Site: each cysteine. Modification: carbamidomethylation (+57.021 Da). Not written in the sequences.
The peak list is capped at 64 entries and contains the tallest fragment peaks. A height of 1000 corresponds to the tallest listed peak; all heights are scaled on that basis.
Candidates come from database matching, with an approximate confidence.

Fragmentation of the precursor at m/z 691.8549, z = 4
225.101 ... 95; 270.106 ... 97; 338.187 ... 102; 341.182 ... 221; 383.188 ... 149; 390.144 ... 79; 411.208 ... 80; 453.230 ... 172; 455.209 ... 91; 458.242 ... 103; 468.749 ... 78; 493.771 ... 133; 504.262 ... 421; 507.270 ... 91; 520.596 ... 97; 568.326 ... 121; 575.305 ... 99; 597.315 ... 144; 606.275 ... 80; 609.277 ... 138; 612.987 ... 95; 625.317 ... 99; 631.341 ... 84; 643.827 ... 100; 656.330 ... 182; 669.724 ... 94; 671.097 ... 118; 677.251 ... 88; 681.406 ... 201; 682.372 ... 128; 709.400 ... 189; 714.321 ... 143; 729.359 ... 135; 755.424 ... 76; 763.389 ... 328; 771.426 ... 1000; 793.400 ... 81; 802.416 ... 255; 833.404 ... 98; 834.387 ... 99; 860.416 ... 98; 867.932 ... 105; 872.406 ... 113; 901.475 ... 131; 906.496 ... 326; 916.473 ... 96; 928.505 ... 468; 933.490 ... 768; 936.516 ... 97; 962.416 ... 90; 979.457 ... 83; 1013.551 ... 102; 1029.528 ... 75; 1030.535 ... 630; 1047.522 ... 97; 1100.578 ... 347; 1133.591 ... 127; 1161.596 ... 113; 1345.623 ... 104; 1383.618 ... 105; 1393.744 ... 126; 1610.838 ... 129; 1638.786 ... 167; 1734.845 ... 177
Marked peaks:
504.262	y4
575.305	y5 +A
771.426	y7 +PV
1013.551	y9 +LE
507.270	y9++
1100.578	y10 +S
802.416	y14++
1734.845	y15 +M
867.932	y15++
916.473	y16++ +P
225.101	b2 +SH
338.187	b3 +L
763.389	b7
933.490	b9 +GI
1030.535	b10 +P
1161.596	b11 +M
793.400	y14-H2O++
631.341	b6-NH3
458.242	b9-H2O++
1133.591	a11
341.182	PDK internal
625.317	PVADEL internal
Interpretation: SHLGRPDGIPMPDKYSLEPVADELK (prob. 0.90)
Mods: none; Theoretical neutral mass: 2763.3902 Da; Error: +0.1 ppm; Intensity explained: 50%; Cleavages seen: 11 of 24; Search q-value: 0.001; Protein: Phosphoglycerate kinase 2 (Pgk2, P09041); Species: Mus musculus; Observed mass: 2763.390 Da; Order taken from the database: S1-H2, G4-D7, G8-I9, P12-Y15, L17-E18, P19-V20, D22-K25

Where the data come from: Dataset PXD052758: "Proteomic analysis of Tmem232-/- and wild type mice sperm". The sample was prepared from Mus musculus. Conditions of this sample: material: sperm from caudal epididymis; time: 8 weeks old; multiplexed genotypes: Tmem232 knockout and wild type. Cleaved with trypsin. Run on timsTOF Pro. Note that fragments of known charge are reported as if singly charged.